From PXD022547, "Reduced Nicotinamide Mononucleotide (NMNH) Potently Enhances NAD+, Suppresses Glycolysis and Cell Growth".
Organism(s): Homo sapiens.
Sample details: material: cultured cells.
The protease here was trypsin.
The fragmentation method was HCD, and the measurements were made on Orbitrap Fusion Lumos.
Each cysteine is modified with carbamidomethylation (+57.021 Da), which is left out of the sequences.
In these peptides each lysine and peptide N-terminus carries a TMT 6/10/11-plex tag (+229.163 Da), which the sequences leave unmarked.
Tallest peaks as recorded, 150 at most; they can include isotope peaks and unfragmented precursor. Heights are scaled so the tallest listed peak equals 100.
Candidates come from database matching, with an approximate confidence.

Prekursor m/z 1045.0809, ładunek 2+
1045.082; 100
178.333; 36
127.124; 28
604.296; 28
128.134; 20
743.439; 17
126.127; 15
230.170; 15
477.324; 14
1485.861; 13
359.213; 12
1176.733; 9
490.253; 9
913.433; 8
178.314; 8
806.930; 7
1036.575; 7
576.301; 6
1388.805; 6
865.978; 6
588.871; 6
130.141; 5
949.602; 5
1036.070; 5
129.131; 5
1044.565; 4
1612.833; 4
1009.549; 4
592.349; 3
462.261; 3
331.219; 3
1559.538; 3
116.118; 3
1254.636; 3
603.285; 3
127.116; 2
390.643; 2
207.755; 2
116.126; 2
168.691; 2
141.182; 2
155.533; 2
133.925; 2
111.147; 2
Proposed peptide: EMNPPDNIKDTK
P(correct): 0.99
Chemical formula: C82[13C]12H156N19[15N]3O28S | Calculated monoisotopic mass: 2088.1494 Da | Intensity explained: 82% | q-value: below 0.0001 | Source protein: Interleukin-18 (IL18, Q14116) | Observed mass: 2088.147 Da | Residues whose order the peaks leave open: P5-D6, N7-I8, T11-K12
Fragment annotation: reporter ion (126.127), reporter ion (127.124), reporter ion (128.134), reporter ion (129.131), reporter ion (130.141), tag ion (230.170), a1 (331.219), b1 (359.213), a2 (462.261), y2 (477.324), b2 (490.253), a3 (576.301), y6++ (588.871), y3 (592.349), b3 (604.296), y9++ (743.439), b10++ (806.930), y11++ (865.978), b6 (913.433), y4 (949.602), precursor-H2O++ (1036.070), precursor-NH3++ (1036.575), precursor++ (1045.082), y6 (1176.733), y8 (1388.805), y9 (1485.861), b10 (1612.833)